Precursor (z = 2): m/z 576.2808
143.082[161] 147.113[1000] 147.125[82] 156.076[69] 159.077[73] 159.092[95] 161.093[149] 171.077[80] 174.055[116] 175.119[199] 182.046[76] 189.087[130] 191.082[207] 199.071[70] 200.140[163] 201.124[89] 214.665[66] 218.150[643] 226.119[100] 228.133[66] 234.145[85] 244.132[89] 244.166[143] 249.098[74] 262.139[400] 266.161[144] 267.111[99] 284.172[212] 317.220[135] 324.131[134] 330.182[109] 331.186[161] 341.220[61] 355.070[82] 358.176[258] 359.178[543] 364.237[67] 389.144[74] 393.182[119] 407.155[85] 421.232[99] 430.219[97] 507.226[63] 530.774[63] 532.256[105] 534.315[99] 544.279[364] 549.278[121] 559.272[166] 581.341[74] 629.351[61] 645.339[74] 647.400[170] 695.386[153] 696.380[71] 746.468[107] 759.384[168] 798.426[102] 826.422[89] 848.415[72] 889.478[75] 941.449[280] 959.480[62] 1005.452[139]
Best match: M[+15.9949]RDILNMDK [99%]
Elemental formula: C46H82N14O16S2
Theoretical neutral mass: 1150.5475 Da
Precursor error: -0.4 ppm
Intensity explained: 36%
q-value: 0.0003
Order not fixed by the main ion series: M1-R2, D3-I4
What each peak is:
- 147.113: y1
- 244.132: y2-H2O
- 262.139: y2
- 341.220: internal ILN
- 359.178: internal LNM
- 393.182: y3
- 507.226: y4
- 532.256: b4
- 581.341: b5-CH4SO
- 645.339: b5
- 695.386: b6-CH4SO
- 759.384: b6
- 826.422: b7-CH4SO
- 848.415: y7
- 941.449: b8-CH4SO
- 1005.452: b8

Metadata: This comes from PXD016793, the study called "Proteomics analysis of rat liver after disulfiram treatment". Sample: Rattus norvegicus. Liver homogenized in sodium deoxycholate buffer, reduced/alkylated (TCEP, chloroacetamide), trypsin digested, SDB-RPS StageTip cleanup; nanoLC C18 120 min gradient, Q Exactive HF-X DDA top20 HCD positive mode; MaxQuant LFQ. Sample details: strain: Sprague-Dawley; material: liver; treatment: disulfiram; dose: 100 mg/kg body weight; medium: standard diet; time: 12 weeks. Enzymatic digestion was performed using trypsin. Fragmentation by HCD.